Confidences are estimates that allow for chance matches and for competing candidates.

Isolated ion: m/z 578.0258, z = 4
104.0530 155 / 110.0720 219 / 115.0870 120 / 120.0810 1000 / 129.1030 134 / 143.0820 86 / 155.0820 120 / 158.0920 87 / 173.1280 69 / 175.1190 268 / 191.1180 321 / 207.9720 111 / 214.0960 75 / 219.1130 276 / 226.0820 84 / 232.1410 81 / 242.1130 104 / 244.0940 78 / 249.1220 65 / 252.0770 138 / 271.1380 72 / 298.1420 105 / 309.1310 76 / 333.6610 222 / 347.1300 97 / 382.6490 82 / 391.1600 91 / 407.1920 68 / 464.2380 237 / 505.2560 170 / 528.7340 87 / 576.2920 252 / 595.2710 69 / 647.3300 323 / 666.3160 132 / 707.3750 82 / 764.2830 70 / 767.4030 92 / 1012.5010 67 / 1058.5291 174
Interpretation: FAAPS[Phospho]RPLS[Phospho]PLPAHALFNDK
Confidence: about even
Fragment matches: 110.07 [immonium H]; 120.08 [immonium F]; 129.10 [y1-H2O]; 191.12 [a2]; 219.11 [b2]; 707.38 [y6]; 1012.50 [y9]

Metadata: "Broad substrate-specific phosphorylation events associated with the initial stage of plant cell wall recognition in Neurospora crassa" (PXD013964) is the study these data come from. Sample organism: Neurospora crassa. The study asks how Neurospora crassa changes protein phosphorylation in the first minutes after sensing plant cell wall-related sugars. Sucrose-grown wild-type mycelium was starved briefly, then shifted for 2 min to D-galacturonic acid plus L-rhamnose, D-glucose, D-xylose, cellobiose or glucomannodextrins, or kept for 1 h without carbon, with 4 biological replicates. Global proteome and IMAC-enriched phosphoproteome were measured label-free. For digestion, trypsin was used. For these measurements the instrument was Q Exactive.